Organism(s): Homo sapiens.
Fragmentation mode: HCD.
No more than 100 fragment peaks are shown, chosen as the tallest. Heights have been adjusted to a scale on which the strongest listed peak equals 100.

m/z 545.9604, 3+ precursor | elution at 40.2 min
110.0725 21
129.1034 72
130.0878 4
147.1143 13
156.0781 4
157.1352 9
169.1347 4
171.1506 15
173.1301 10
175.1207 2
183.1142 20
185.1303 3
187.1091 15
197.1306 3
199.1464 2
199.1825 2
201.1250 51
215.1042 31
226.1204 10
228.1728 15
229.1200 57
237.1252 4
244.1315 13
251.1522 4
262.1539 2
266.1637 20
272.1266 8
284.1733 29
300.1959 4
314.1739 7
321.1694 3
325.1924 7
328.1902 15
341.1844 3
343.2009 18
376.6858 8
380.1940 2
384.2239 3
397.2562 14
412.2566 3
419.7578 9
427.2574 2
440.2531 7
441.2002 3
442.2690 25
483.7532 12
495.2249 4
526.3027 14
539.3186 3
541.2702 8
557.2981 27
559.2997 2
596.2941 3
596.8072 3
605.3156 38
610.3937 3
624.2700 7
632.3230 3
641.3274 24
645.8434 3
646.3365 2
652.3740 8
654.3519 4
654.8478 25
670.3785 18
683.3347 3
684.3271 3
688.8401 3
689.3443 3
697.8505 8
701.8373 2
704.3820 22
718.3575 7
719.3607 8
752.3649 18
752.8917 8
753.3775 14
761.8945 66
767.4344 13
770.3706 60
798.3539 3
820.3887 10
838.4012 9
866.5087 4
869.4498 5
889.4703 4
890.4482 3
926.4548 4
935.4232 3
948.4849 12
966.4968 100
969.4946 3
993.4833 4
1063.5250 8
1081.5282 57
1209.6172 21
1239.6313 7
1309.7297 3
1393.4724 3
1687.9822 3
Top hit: IDVVKDPVEDELHK
Chance of being right: 0.99
Other candidates: -
Mods: none | Monoisotopic mass: 1634.8516 Da | Error: +4.8 ppm | Cleavages seen: 13 of 13 | Protein: Tektin-2 (TEKT2, Q9UIF3) | Position in protein: 126-139 | Order not fixed by the main ion series: none
Peaks accounted for:
y1	147.11
y2	284.17
y3	397.26
y4	526.30
y5	641.33
y5^2	321.17
y6	770.37
y7	869.45
y8	966.50
y8^2	483.75
y9	1081.53
y9^2	541.27
y10	1209.62
y10^2	605.32
y11^2	654.85
y12^2	704.38
y13^2	761.89
b2	229.12
b3	328.19
b4	427.26
b6	670.38
b7	767.43
b7^2	384.22
b8	866.51
b11	1239.63
y1-H2O	129.10
y1-NH3	130.09
y2-H2O	266.16
y6-H2O	752.36
y6-H2O^2	376.69
y8-H2O	948.48
y9-H2O	1063.53
y10-NH3^2	596.81
y11-H2O^2	645.84
y11-NH3^2	646.34
y13-H2O^2	752.89
y13-NH3^2	753.38
b6-H2O	652.37
a2	201.13
a3	300.20
internal-PV-CO	169.13
internal-VV-CO	171.15
internal-DV-CO	187.11
internal-PV	197.13
internal-VV	199.15
internal-DV	215.10
internal-VK	228.17
internal-KD	244.13
internal-LH	251.15
internal-DVV	314.17
internal-KDP	341.18
internal-VKD	343.20
internal-ELH	380.19
internal-VKDP	440.25
internal-DPVE	441.20
internal-DVVK	442.27
internal-DELH	495.22
internal-PVEDEL	683.33
H immonium	110.07